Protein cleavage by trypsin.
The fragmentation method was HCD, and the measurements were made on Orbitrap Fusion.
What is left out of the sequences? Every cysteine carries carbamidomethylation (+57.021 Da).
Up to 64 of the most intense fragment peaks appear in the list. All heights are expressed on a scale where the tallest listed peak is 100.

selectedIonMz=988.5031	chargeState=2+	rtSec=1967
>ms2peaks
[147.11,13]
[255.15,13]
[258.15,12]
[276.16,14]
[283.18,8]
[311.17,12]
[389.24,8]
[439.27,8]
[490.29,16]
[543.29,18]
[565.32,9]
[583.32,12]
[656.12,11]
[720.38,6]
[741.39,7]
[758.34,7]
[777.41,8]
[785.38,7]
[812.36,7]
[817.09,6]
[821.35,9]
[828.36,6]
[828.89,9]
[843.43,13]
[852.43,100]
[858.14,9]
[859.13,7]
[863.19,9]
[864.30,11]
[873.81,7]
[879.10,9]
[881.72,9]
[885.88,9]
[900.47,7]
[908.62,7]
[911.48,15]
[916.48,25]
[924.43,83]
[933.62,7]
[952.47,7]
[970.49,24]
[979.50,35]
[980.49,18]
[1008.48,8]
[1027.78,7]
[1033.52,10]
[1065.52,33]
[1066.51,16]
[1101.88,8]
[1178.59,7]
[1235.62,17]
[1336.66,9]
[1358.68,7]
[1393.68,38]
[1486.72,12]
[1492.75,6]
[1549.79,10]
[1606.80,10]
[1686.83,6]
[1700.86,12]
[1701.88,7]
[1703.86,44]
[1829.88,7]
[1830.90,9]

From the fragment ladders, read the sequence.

In neutral form, the 2+ precursor at m/z 988.5031 has a mass of 1974.992 Da.

The y-ion series, read from the C-terminus, with a start of 19.018 (water plus a proton):
y1 147.11: +128.09 = K
y2 276.16: +129.05 = E
y3 389.24: +113.08 = L/I
y4 490.29: +101.05 = T
y6 720.38: +230.09 = possibly E + T, or M + V
y7 777.41: +57.03 = G
y 1008.48: +231.07 = possibly A + C(+57.02)
y 1065.52: +57.04 = G
y 1178.59: +113.07 = L/I
y 1235.62: +57.03 = G
y 1336.66: +101.04 = T
y 1393.68: +57.02 = G
y 1492.75: +99.07 = V
y 1549.79: +57.04 = G
y 1606.80: +57.01 = G
y 1703.86: +97.06 = P
From the final y ion to the full peptide (MH+): 272.14 = a stretch that the mass alone does not identify

b ions, from the N-terminus, starting at a proton (1.007):
b 583.32: +582.31 = a stretch that the mass alone does not identify
b 741.39: +158.07 = possibly A + S, or G + T
b 1486.72: +745.33 = a stretch that the mass alone does not identify
b 1700.86: +214.14 = possibly L/I + T
b 1829.88: +129.02 = E
Final b -> MH+ less water: 128.11 = K

That gives [272.14]PGGVGTGLG[231.07]G[230.09]TLEK; these steps do not settle the rest. Any L could be I.

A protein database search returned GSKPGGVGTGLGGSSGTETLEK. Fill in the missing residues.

GSK accounts for the 272.14 gap (calc. 272.148).
GSS accounts for the 231.07 gap (calc. 231.086).
TE accounts for the 230.09 gap (calc. 230.090).
Peptide mass: 1974.986 Da (calculated).

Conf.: secure
Fragment matches: y(1) = 147.11, y(2) = 276.16, y(3) = 389.24, y(4) = 490.29, y(6) = 720.38, y(7) = 777.41, y(10) = 1008.48, y(11) = 1065.52, y(12) = 1178.59, y(13) = 1235.62, y(14) = 1336.66, y(15) = 1393.68, y(16) = 1492.75, y(17) = 1549.79, y(18) = 1606.80, y(19) = 1703.86, y(19)++ = 852.43, y(20)++ = 916.48, b(7) = 583.32, b(9) = 741.39, b(18) = 1486.72, b(20) = 1700.86, b(21) = 1829.88, y(2)-H2O = 258.15, y(19)-NH3 = 1686.83, y(19)-H2O++ = 843.43, b(3)-H2O = 255.15, b(7)-H2O = 565.32, b(19)-H2O++ = 785.38, precursor-H2O++ = 979.50, internal-KPG = 283.18, internal-PGGV = 311.17, b(21) 13C = 1830.90